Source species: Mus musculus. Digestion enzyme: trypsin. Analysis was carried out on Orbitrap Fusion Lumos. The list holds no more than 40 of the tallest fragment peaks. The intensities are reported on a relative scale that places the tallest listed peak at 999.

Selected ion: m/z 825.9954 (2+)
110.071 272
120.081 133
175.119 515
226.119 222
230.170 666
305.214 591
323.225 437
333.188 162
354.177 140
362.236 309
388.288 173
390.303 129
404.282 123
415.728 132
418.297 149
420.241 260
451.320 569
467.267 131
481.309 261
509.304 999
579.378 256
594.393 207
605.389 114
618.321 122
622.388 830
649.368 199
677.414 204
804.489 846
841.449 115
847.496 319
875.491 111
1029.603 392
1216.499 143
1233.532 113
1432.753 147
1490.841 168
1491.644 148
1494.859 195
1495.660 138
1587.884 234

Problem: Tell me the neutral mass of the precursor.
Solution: Neutral mass: 1649.976 Da; formula: (m/z − 1.00728) × 2.

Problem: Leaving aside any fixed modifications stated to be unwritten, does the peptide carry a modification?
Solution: Yes, a TMTpro tag on the N-terminus and a TMTpro tag on K9.

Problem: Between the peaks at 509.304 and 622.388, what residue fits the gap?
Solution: Gap of 113.084 observed, consistent with residue mass 113.084 for leucine or isoleucine (L/I).

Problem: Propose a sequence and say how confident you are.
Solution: {"[+304.2071]-GFLPQPQQK[+304.2071]": "98%"}

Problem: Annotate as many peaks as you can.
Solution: 509.304 -> b2; 804.489 -> y4; 622.388 -> b3; 305.214 -> cleaved tag; 451.320 -> y1; 1029.603 -> y6; 847.496 -> b5; 362.236 -> b1; 481.309 -> a2; 579.378 -> y2; 226.119 -> int PQ; 594.393 -> a3; 354.177 -> int QPQ; 120.081 -> imm(F)

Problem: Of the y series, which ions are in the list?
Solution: y1, y2, y4 and y6.

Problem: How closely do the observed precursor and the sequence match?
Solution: Since the calculated m/z is 825.9948, the error works out to +0.7 ppm.

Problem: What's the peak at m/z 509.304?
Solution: m/z 509.304 is identified as b2, representing the first 2 residues (GF), charge 1+.